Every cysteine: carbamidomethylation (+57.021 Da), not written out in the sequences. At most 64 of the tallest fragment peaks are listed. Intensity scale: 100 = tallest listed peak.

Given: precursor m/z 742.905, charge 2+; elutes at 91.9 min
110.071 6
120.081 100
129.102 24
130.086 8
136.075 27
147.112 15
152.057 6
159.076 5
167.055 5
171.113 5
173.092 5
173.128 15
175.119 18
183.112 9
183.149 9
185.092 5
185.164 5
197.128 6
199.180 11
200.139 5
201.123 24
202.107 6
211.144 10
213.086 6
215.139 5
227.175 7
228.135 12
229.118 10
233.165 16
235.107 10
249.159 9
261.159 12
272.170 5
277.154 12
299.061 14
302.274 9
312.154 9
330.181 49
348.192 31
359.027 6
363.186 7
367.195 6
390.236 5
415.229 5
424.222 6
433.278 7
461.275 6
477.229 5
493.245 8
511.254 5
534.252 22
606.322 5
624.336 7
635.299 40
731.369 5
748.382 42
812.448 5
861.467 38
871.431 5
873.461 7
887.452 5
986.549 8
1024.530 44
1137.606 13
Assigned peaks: 120.081 (imm. F); 129.102 (y1-H2O); 130.086 (y1-NH3); 136.075 (imm. Y); 147.112 (y1); 159.076 (TG internal); 173.128 (a2); 183.112 (b2-H2O); 197.128 (LT-H2O internal); 199.180 (LL-CO internal); 201.123 (b2); 215.139 (LT internal); 227.175 (LL internal); 233.165 (FL-CO internal); 235.107 (SF internal); 249.159 (LY-CO internal); 261.159 (FL internal); 277.154 (LY internal); 330.181 (b3-H2O); 348.192 (b3); 363.186 (y3); 390.236 (LYL internal); 424.222 (FLY internal); 433.278 (a4); 461.275 (b4); 477.229 (y4); 511.254 (SFLY internal); 534.252 (y5); 606.322 (b5-H2O); 624.336 (b5); 635.299 (y6); 748.382 (y7); 861.467 (y8); 1024.530 (y9); 1137.606 (y10)
Top candidate: LSFLYLLTGNTDK (prob. 0.99)
Molecular formula: C69H109N15O21
Monoisotopic mass: 1483.7922 Da
Share of listed intensity explained: 75%
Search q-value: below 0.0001
Observed mass: 1483.795 Da

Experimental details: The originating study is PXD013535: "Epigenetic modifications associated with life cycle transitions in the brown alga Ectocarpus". Derived from Ectocarpus siliculosus. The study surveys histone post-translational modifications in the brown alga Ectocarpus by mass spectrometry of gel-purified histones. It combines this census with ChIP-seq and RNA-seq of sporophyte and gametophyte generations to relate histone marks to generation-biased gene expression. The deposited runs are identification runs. For digestion, trypsin was used. Peptides were fragmented with HCD and the spectra were recorded on Q Exactive HF-X.